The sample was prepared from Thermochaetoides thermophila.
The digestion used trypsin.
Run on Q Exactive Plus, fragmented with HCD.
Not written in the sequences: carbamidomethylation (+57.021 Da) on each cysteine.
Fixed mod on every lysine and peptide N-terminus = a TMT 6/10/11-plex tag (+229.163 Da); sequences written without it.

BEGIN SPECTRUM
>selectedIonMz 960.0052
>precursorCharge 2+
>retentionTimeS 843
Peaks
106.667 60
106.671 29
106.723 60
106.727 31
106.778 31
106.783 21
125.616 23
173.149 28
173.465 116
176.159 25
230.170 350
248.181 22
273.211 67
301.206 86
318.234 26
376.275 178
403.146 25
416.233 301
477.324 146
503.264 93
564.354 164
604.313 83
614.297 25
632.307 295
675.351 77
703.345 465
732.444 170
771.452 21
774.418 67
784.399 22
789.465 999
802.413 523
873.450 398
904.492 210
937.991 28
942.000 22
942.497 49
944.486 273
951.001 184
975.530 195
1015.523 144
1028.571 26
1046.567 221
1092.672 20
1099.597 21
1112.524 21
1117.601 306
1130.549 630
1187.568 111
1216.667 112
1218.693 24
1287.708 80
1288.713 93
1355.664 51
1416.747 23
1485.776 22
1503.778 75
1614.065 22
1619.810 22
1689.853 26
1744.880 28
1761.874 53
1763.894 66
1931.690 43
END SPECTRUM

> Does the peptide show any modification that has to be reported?
No, none to report.

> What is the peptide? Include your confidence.
ADSEAVAAADGPASTK, near certain, 99%

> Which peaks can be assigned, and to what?
789.465	y6
1130.549	b10
802.413	b6
703.345	b5
873.450	b7
230.170	whole tag
1117.601	y10
416.233	b2
632.307	b4
944.486	b8
1046.567	y9
904.492	y7
975.530	y8
951.001	p-18^2+
376.275	y1
732.444	y5
564.354	y3
477.324	y2
1015.523	b9
1216.667	y11
1187.568	b11
1288.713	y12 isotope
503.264	b3
301.206	b1
604.313	a4
1287.708	y12
675.351	a5
1503.778	y14
273.211	a1
774.418	a6
1355.664	b13
614.297	b4-18
403.146	DSEA internal
1416.747	y13
784.399	b6-18
1485.776	y14-18
1099.597	y10-18
771.452	y6-18

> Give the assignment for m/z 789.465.
m/z 789.465 is assigned as y6, that is, the last 6 residues (GPASTK), charge 1+.

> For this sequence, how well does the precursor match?
Theory gives m/z 960.0097; the error is then -4.7 ppm.

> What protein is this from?
Putative transcription factor (CTHT_0036900, G0S7M9, Chaetomium thermophilum), residues 348 to 363.

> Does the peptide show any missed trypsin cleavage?
No.